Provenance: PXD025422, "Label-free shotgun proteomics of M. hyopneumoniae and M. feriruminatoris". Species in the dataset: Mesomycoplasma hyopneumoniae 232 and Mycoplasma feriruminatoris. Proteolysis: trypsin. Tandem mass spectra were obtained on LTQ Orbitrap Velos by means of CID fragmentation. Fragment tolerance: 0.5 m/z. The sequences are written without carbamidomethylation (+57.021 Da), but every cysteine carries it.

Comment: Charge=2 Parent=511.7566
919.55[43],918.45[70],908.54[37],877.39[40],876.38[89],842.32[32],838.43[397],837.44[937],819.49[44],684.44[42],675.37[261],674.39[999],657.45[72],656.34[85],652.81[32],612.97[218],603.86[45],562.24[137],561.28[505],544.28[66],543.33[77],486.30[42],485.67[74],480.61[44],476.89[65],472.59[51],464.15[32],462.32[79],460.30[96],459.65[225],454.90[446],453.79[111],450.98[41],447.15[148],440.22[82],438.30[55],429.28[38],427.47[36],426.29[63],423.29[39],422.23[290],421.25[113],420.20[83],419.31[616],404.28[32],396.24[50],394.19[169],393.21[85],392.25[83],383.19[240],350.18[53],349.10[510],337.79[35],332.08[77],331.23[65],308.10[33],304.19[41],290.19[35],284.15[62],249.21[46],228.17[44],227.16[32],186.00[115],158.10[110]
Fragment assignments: 284.15 = y2 | 447.15 = y3 | 561.28 = y4 | 674.39 = y5 | 337.79 = y5^2 | 837.44 = y6 | 419.31 = y6^2 | 908.54 = y7 | 454.90 = y7^2 | 186.00 = b2 | 349.10 = b3 | 462.32 = b4 | 876.38 = b7 | 429.28 = y3-18 | 656.34 = y5-18 | 331.23 = b3-18 | 332.08 = b3-17 | 158.10 = a2 | 350.18 = b3+i | 562.24 = y4+i | 675.37 = y5+i | 838.43 = y6+i | 877.39 = b7+i
Peptide call: NAYINYHK (0.99)
Formula: C47H67N13O13
Monoisotopic mass: 1021.4981 Da
Explained intensity: 65%
Bond coverage: 7 of 7
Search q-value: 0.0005
Protein match: Oligopeptidase F (pepF, Q600D5)
Location: 211-218
Protein's organism: Mesomycoplasma hyopneumoniae
Precursor neutral mass: 1021.499 Da
Stretches of unproven order: none